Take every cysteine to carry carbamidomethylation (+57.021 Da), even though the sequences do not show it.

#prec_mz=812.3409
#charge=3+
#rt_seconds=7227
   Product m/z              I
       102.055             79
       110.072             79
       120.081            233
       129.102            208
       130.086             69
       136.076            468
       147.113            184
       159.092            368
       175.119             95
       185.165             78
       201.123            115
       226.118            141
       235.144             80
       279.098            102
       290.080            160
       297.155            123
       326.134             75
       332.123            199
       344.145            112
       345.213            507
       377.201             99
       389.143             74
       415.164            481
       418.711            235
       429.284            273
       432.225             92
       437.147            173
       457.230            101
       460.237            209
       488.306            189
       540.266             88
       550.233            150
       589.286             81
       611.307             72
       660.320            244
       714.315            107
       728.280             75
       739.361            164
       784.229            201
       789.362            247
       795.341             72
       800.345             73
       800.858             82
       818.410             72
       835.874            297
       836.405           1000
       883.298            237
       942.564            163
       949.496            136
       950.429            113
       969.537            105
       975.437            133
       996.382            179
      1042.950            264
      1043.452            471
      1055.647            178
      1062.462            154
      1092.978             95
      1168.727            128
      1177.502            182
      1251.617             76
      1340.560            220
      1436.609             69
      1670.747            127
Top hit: MSEM(ox)CEVLVYDSWEAEDPTK, probability 75%; else M(ox)SEMCEVLVYDSWEAEDPTK, probability 25%
Species: Mus musculus
Marked peaks for the leading candidate:
m/z 147.11: y1
m/z 345.21: y3
m/z 460.24: y4
m/z 589.29: y5
m/z 660.32: y6
m/z 789.36: y7
m/z 975.44: y8
m/z 1177.50: y10
m/z 1340.56: y11
m/z 784.23: b6
m/z 883.30: b7
m/z 996.38: b8
m/z 129.10: y1-H2O
m/z 130.09: y1-NH3
m/z 389.14: DSW internal
m/z 102.06: immonium E
m/z 136.08: immonium Y
m/z 159.09: immonium W

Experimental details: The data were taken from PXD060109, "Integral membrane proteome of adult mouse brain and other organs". The sample comes from Mus musculus. Digestion of the proteins employed trypsin.